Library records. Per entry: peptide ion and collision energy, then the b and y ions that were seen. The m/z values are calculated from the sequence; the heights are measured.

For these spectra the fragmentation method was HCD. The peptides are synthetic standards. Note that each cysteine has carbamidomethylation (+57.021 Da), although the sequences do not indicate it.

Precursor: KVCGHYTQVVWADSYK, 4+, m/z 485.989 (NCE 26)
147.113, int 9 y1
310.176, int 3 y2
385.179, int 8 y6^2+
397.208, int 12 y3
423.700, int 3 b7^2+
477.240, int 7 b12^3+
484.248, int 2 y8^2+
487.729, int 98 b8^2+
512.235, int 21 y4
537.263, int 100 b9^2+
582.282, int 2 b5
583.272, int 39 y5
586.798, int 20 b10^2+
769.352, int 99 y6
868.420, int 3 y7
974.451, int 2 b8

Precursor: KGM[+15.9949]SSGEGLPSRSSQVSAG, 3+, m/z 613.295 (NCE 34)
147.076, int 75 y2
167.083, int 1 b3^2+
186.124, int 3 b2
234.108, int 33 y3
333.159, int 5 b3
347.147, int 9 b7^2+
375.658, int 14 b8^2+
420.191, int 3 b4
432.200, int 6 b9^2+
480.726, int 1 b10^2+
488.246, int 6 y10^2+
507.223, int 4 b5
564.245, int 6 b6
602.293, int 4 b12^2+
645.809, int 2 b13^2+
689.325, int 13 b14^2+
693.287, int 10 b7
750.309, int 93 b8
753.354, int 100 b15^2+
753.363, int 100 y16^2+
791.401, int 3 y8
802.888, int 31 b16^2+
846.404, int 25 b17^2+
863.393, int 30 b9
878.433, int 3 y9
975.485, int 24 y10

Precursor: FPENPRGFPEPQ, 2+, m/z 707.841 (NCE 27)
147.076, int 6 y1
244.129, int 100 y2
245.128, int 12 b2
373.172, int 1 y3
374.171, int 5 b3
470.225, int 10 y4
473.233, int 1 b8^2+
488.214, int 5 b4
521.759, int 1 b9^2+
585.781, int 1 y10^2+
586.280, int 12 b10^2+
617.293, int 1 y5
634.307, int 31 y11^2+
634.807, int 29 b11^2+
674.314, int 1 y6
741.368, int 2 b6
798.389, int 4 b7
830.416, int 1 y7
927.468, int 15 y8
945.458, int 19 b8
1041.511, int 9 y9
1042.510, int 6 b9
1170.554, int 10 y10
1171.553, int 66 b10
1267.607, int 2 y11
1268.606, int 2 b11

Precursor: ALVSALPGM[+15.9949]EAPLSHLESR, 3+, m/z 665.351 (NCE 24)
175.119, int 1 y1
185.128, int 20 b2
262.151, int 2 y2
284.197, int 7 b3
371.229, int 5 b4
391.194, int 1 y3
442.266, int 8 b5
469.756, int 1 y8^2+
504.278, int 1 y4
505.275, int 1 y9^2+
555.350, int 6 b6
641.337, int 1 y5
643.314, int 2 y11^2+
671.825, int 3 y12^2+
720.351, int 100 y13^2+
728.369, int 1 y6
745.887, int 1 b15^2+
776.893, int 20 y14^2+
812.412, int 9 y15^2+
841.453, int 1 y7
855.928, int 32 y16^2+
905.462, int 16 y17^2+
938.505, int 10 y8
985.502, int 1 b10
1009.543, int 2 y9
1138.585, int 1 y10
1439.695, int 2 y13

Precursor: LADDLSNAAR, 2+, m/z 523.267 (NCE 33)
175.119, int 8 y1
185.128, int 41 b2
246.156, int 4 y2
300.155, int 10 b3
316.180, int 1 y6^2+
317.193, int 5 y3
415.182, int 14 b4
431.236, int 13 y4
466.725, int 1 y9^2+
518.268, int 58 y5
528.266, int 1 b5
631.352, int 33 y6
746.379, int 30 y7
861.406, int 100 y8
932.443, int 42 y9

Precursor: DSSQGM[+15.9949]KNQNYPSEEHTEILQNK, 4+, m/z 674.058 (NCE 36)
147.113, int 34 y1
203.066, int 40 b2
261.156, int 69 y2
371.196, int 17 y9^3+
389.214, int 23 y3
475.178, int 8 b5
475.572, int 9 y12^3+
491.769, int 12 y8^2+
496.709, int 11 b9^2+
502.298, int 35 y4
615.382, int 18 y5
622.214, int 5 b6
664.328, int 31 y11^2+
691.340, int 6 y17^3+
712.854, int 100 y12^2+
744.425, int 22 y6
794.386, int 19 y13^2+
845.473, int 37 y7
851.408, int 9 y14^2+
992.410, int 6 b9
1036.506, int 23 y17^2+
1106.453, int 8 b10
1111.574, int 12 y9
1240.617, int 7 y10
1327.649, int 13 y11
1424.702, int 17 y12

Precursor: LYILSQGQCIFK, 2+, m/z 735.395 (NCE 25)
147.113, int 6 y1
277.155, int 92 b2
294.181, int 13 y2
390.239, int 60 b3
407.265, int 3 y3
440.721, int 1 y7^2+
484.237, int 5 y8^2+
503.323, int 10 b4
540.779, int 6 y9^2+
567.296, int 9 y4
590.355, int 5 b5
597.321, int 19 y10^2+
678.853, int 5 y11^2+
695.354, int 5 y5
718.413, int 3 b6
752.376, int 37 y6
775.435, int 1 b7
880.435, int 22 y7
903.493, int 1 b8
967.467, int 100 y8
1063.524, int 6 b9
1080.551, int 73 y9
1176.608, int 4 b10
1193.635, int 34 y10
1323.677, int 2 b11
1356.698, int 2 y11

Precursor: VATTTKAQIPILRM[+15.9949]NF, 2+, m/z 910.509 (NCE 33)
166.086, int 2 y1
171.113, int 22 b2
272.160, int 13 b3
373.208, int 6 b4
474.256, int 4 b5
574.318, int 5 y9^2+
583.266, int 10 y4
602.351, int 7 b6
673.388, int 33 b7
673.884, int 7 y11^2+
696.350, int 7 y5
697.430, int 3 b13^2+
724.408, int 5 y12^2+
801.446, int 27 b8
809.434, int 3 y6
825.456, int 11 y14^2+
827.969, int 3 b15^2+
860.974, int 6 y15^2+
906.487, int 100 y7
914.531, int 24 b9
1019.571, int 21 y8
1147.629, int 27 y9
1218.666, int 48 y10
1346.761, int 11 y11
1447.809, int 5 y12

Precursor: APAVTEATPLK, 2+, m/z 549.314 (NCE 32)
147.113, int 14 y1
169.097, int 81 b2
240.134, int 51 b3
260.197, int 5 y2
339.203, int 14 b4
357.250, int 73 y3
380.216, int 1 y7^2+
429.750, int 1 y8^2+
440.250, int 2 b5
458.297, int 15 y4
513.795, int 79 y10^2+
529.334, int 16 y5
569.293, int 5 b6
658.377, int 21 y6
759.425, int 100 y7
858.493, int 61 y8
929.530, int 78 y9
951.515, int 1 b10
1026.583, int 7 y10

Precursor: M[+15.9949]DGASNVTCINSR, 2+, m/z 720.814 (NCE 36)
175.119, int 24 y1
262.151, int 5 y2
263.070, int 62 b2
320.091, int 38 b3
376.194, int 25 y3
391.128, int 6 b4
489.278, int 8 y4
649.309, int 40 y5
750.356, int 100 y6
849.425, int 34 y7
963.468, int 32 y8
1050.500, int 61 y9
1121.537, int 19 y10
1178.558, int 25 y11
1293.585, int 5 y12

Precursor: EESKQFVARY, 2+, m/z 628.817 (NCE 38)
182.081, int 8 y1
259.092, int 11 b2
338.182, int 11 y2
346.124, int 1 b3
409.219, int 22 y3
456.259, int 2 y7^2+
499.775, int 3 y8^2+
508.288, int 32 y4
538.280, int 5 b9^2+
655.356, int 83 y5
783.415, int 100 y6
911.510, int 17 y7
998.542, int 34 y8

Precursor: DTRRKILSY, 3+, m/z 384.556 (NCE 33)
182.081, int 100 y1
265.146, int 4 b4^2+
269.113, int 20 y2
329.193, int 38 b5^2+
385.735, int 30 b6^2+
442.277, int 29 b7^2+
485.793, int 30 b8^2+
529.284, int 6 b4
770.463, int 4 b6

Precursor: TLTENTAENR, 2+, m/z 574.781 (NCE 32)
175.119, int 5 y1
215.139, int 43 b2
289.162, int 9 y2
316.187, int 8 b3
418.204, int 9 y3
445.229, int 2 b4
467.715, int 7 y8^2+
489.242, int 16 y4
524.257, int 2 y9^2+
559.272, int 1 b5
590.289, int 18 y5
660.320, int 1 b6
704.332, int 47 y6
833.375, int 31 y7
934.422, int 100 y8

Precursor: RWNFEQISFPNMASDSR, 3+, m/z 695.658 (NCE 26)
175.119, int 1 y1
229.119, int 1 b3^2+
262.151, int 14 y2
367.174, int 10 b5^2+
377.178, int 2 y3
431.204, int 10 b6^2+
439.195, int 70 y8^2+
457.231, int 4 b3
464.210, int 8 y4
487.746, int 7 b7^2+
512.729, int 14 y9^2+
531.262, int 13 b8^2+
535.247, int 14 y5
556.245, int 1 y10^2+
604.299, int 9 b4
604.796, int 1 b9^2+
612.788, int 1 y11^2+
666.288, int 9 y6
733.342, int 15 b5
775.864, int 3 b12^2+
780.331, int 13 y7
861.400, int 36 b6
877.383, int 100 y8
974.484, int 11 b7
1024.452, int 15 y9
1061.516, int 15 b8
1111.484, int 19 y10
1208.585, int 28 b9
1224.568, int 2 y11